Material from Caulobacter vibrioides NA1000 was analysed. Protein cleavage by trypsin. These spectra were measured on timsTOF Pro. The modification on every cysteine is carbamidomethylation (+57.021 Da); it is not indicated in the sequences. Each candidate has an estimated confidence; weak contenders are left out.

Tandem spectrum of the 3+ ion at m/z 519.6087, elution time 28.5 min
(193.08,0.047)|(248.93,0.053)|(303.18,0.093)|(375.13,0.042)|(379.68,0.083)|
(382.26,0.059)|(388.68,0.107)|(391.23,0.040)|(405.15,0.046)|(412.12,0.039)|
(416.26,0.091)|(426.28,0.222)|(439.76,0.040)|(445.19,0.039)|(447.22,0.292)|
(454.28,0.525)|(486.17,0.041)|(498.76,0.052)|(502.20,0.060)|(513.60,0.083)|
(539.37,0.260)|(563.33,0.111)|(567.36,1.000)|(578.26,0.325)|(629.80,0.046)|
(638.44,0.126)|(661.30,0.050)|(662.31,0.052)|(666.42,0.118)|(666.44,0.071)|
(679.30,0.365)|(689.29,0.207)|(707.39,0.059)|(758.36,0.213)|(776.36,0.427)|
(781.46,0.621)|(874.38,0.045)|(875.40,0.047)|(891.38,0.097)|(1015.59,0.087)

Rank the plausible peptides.
RPTVIVDPTMGDAGK
Probability correct: 99%

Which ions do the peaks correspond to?
447.22 y5+ | 578.26 y6+ | 679.30 y7+ | 776.36 y8+ | 388.68 y8++ | 891.38 y9+ | 454.28 b4+ | 567.36 b5+ | 666.42 b6+ | 781.46 b7+ | 391.23 b7++ | 439.76 b8++ | 661.30 y7-H2O+ | 758.36 y8-H2O+ | 379.68 y8-H2O++ | 874.38 y9-NH3+ | 426.28 a4+ | 513.60 parent-H2O+++ | 502.20 PTMGD internal

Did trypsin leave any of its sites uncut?
Zero.